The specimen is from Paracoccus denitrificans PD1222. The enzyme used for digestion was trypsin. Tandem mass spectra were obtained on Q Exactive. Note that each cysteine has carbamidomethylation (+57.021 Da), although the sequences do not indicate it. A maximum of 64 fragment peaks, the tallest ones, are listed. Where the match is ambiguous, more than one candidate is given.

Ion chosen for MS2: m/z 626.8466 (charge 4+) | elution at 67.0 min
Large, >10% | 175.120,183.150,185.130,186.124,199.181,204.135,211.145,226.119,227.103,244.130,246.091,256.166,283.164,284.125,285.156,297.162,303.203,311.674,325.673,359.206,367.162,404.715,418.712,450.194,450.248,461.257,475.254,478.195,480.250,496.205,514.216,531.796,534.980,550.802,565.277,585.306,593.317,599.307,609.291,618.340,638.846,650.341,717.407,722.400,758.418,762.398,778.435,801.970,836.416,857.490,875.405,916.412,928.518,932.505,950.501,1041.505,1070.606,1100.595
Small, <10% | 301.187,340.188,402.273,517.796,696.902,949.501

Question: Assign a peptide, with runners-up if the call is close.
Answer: GREIHGWLIVDKPAGIGSTDVVGK [confident]

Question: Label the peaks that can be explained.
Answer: 186.12 is y2-H2O+ | 204.14 is y2+ | 226.12 is internal PAG | 256.17 is internal VVG | 297.16 is b5++ | 303.20 is y3+ | 325.67 is b6++ | 402.27 is y4+ | 418.71 is b7++ | 475.25 is b8++ | 531.80 is b9++ | 550.80 is y12++ | 593.32 is b5+ | 638.85 is b11++ | 650.34 is b6+ | 762.40 is y8+ | 778.44 is y16++ | 836.42 is b7+ | 932.51 is y10+ | 949.50 is b8+ | 950.50 is b8+ isotope | 1100.60 is y12+

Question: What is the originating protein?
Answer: tRNA pseudouridine synthase B (truB, A1B5U1), residues 6 to 29.

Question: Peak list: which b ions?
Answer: b5, b6, b7, b8, b9 and b11.